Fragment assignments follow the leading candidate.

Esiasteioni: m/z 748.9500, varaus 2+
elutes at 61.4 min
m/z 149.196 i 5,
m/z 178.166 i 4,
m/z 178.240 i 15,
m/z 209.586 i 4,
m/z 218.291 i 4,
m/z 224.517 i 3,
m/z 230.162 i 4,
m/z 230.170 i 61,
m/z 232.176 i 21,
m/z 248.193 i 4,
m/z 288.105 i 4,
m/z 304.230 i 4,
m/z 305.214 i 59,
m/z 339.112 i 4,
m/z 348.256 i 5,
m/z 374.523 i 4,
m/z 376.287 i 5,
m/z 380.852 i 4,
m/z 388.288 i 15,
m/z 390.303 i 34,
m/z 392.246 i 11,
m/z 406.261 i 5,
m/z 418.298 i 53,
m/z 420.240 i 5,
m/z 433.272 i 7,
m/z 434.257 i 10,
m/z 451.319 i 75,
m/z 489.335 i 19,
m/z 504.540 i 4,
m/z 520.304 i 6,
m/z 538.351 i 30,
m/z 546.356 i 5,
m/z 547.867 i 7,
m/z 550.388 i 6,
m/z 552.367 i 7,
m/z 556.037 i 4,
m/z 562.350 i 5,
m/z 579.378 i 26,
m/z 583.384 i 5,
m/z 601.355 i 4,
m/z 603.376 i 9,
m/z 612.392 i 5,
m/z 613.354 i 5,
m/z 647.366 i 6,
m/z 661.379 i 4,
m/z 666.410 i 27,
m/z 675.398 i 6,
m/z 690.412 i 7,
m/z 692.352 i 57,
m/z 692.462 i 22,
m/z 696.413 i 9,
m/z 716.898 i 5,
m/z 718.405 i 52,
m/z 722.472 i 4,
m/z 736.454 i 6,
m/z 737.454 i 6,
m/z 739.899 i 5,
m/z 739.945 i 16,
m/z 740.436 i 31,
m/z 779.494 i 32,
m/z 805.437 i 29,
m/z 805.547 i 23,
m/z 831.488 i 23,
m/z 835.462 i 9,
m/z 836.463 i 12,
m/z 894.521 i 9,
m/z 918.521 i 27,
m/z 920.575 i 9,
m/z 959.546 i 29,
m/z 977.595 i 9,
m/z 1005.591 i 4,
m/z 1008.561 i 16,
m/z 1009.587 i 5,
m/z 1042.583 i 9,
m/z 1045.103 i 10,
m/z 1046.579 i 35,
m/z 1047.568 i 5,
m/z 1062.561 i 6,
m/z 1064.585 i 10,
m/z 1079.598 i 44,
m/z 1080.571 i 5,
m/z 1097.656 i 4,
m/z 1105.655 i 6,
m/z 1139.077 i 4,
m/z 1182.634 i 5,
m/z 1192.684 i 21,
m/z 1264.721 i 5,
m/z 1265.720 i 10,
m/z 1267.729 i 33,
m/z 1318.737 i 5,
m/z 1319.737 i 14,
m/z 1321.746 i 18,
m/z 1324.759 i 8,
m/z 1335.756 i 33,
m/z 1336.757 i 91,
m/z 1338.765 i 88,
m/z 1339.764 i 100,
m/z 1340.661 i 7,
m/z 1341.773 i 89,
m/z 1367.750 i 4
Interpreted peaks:
  451.319 y1 +K(+304.21)
  579.378 y2 +Q
  692.462 y3 +L
  805.547 y4 +I
  920.575 y5 +D
  977.595 y6 +G
  1105.655 y7 +Q
  392.246 b1 +(+304.21)-S
  520.304 b2 +Q
  692.352 b4 +GD
  805.437 b5 +I
  918.521 b6 +L
  1046.579 b7 +Q
  562.350 y2-NH3
  739.945 p-H2O(2+)
  740.436 p-NH3(2+)
  305.214 tag ion
Proposed peptide: (+304.21)-SQGDILQK(+304.21) (prob. 99%)
Theoretical neutral mass: 1495.8855 Da; Precursor mass error: -0.1 ppm; Matched intensity: 26%; Protein: Intron Large complex component GCFC2 (GCFC2, P16383); Organism: Homo sapiens; Order taken from the database: none

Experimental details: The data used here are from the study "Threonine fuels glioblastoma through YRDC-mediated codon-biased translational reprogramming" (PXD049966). The specimen is from Homo sapiens. The sample: strain: GSC456; material: glioblastoma stem cells; health: glioblastoma; fraction: 04. enzyme=trypsin. Setup: Orbitrap Fusion Lumos, HCD.